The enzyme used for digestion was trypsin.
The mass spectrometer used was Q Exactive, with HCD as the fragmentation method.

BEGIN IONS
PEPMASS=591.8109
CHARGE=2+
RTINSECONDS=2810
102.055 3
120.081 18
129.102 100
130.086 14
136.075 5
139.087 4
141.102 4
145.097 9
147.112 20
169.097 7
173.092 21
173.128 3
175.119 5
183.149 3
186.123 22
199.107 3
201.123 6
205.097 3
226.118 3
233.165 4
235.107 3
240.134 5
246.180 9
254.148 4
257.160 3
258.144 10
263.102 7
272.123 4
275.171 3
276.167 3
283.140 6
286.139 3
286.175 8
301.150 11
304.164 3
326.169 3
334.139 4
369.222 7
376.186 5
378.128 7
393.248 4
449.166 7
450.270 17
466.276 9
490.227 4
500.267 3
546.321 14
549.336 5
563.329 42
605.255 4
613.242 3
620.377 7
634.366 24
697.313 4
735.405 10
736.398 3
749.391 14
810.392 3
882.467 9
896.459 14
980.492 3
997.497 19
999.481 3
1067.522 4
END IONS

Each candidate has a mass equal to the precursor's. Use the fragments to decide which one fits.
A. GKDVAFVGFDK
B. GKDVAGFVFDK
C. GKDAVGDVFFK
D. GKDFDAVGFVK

(D)
Matched b and y ions: 5 for A, 5 for B, 5 for C and 12 for D.

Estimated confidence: 99%
Matched peaks: 120.08 = imm(F), 129.10 = y1-H2O, 130.09 = y1-NH3, 147.11 = y1, 169.10 = b2-NH3, 186.12 = b2, 246.18 = y2, 275.17 = y5++, 283.14 = b3-H2O, 286.14 = DAV internal, 301.15 = b3, 304.16 = VGF internal, 334.14 = FDA internal, 378.13 = DFD internal, 393.25 = y3, 449.17 = DFDA internal, 450.27 = y4, 549.34 = y5, 620.38 = y6, 735.41 = y7, 882.47 = y8, 997.50 = y9